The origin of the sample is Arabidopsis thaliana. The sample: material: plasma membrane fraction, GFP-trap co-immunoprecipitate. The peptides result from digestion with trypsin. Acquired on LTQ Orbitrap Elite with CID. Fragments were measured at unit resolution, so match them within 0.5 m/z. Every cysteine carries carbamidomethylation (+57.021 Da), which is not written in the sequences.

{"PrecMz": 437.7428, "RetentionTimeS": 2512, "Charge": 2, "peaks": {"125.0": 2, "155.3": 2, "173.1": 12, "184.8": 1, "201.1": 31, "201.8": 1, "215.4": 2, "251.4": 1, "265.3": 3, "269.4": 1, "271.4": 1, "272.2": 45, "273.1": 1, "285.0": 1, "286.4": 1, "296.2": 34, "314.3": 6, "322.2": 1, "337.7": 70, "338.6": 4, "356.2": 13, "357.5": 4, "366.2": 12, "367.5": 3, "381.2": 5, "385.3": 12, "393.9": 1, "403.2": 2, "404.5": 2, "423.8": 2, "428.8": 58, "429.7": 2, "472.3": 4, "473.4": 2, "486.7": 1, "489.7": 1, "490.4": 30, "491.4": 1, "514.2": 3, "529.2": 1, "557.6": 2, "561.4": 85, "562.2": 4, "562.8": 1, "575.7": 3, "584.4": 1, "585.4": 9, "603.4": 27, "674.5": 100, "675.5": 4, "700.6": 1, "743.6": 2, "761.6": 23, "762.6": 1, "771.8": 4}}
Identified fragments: 272.2 [y2+ +PR], 490.4 [y4+ +SM], 561.4 [y5+ +A], 674.5 [y6+ +I], 337.7 [y6++], 201.1 [b2+ +SI], 314.3 [b3+ +I], 603.4 [b6+ +ASM], 296.2 [b3-H2O+], 585.4 [b6-H2O+], 173.1 [a2+], 385.3 [b4+ or y3-H2O+], 428.8 [p-H2O++], 491.4 [y4+ isotope], 562.2 [y5+ isotope], 675.5 [y6+ isotope]
Peptide: SIIASMPR
Assignment confidence: 0.98
Mods: none
Precursor error: -3.6 ppm
Matched intensity: 81%
Observed mass: 873.471 Da
Order not fixed by the main ion series: S1-I2, S5-M6, P7-R8